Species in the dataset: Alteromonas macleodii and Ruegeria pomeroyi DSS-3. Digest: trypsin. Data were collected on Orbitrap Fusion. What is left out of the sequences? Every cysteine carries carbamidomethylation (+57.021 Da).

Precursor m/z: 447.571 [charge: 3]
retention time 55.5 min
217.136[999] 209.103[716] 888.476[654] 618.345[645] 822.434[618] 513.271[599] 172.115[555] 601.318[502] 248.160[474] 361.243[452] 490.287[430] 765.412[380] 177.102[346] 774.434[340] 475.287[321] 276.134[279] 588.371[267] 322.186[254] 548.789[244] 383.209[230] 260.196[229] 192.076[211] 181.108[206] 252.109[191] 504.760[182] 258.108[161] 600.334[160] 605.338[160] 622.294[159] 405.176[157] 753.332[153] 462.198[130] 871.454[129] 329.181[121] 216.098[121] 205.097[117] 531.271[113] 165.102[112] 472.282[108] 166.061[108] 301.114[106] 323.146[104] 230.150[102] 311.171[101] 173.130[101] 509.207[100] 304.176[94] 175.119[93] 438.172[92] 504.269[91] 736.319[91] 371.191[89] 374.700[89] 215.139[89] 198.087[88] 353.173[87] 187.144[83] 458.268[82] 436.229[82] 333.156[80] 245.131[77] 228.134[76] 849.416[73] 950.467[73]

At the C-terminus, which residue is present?
Lysine, i.e. K.

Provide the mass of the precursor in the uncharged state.
The m/z less the proton mass (1.00728), all multiplied by 3, is 1339.691 Da.

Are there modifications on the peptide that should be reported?
None to report.

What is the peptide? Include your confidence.
MLAHNGEINTLK (99%)

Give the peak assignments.
y2 +LK 260.196, y3 +T 361.243, y4 +N 475.287, y5 +I 588.371, y7 +GE 774.434, y8 +N 888.476, y9²⁺ +H 513.271, y10²⁺ +A 548.789, b2 +ML 245.131, b7 753.332, y8-NH3 871.454, y8-NH3²⁺ 436.229, y9-H2O²⁺ 504.269, y9-NH3²⁺ 504.760, a2 217.136, internal-NGE 301.114, internal-INT-H2O 311.171, internal-LAH 322.186, internal-AHN 323.146, internal-INT 329.181, internal-HNGE 438.172
Another precursor seems to contribute: AGFQEITK, charge 2, m/z 447.24; its peaks: y2 248.160, b3 276.134, y4 490.287, y5 618.345, y6 765.412, y7 822.434